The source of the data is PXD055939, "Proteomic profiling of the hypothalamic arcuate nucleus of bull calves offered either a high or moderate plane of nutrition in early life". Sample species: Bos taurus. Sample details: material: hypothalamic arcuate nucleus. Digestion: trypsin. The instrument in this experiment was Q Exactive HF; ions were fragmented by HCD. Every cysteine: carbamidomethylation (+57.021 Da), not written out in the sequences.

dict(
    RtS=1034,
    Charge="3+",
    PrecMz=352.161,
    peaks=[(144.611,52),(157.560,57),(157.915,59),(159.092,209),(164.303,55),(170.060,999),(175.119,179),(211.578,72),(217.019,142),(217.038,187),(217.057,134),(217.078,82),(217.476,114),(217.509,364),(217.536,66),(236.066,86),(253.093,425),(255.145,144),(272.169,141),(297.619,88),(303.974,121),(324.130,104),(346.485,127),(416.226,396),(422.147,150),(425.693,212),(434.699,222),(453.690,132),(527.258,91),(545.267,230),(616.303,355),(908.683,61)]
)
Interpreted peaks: 175.119 y1, 272.169 y2, 416.226 y4, 545.267 y5, 616.303 y6, 434.699 y8(2+), 255.145 y2-NH3, 527.258 y5-H2O, 425.693 y8-H2O(2+), 346.485 prec-NH3(3+), 324.130 int. DHA, 159.092 immonium W
Top candidate: WDHAEGSPR
Match confidence: secure, 99%
Other candidates: none in contention
Monoisotopic mass: 1053.4628 Da | From protein: Collagen alpha-1(XII) chain (COL12A1, F1N401) | Location: 1866-1874 | Taxon: Bos taurus | Measured neutral mass: 1053.461 Da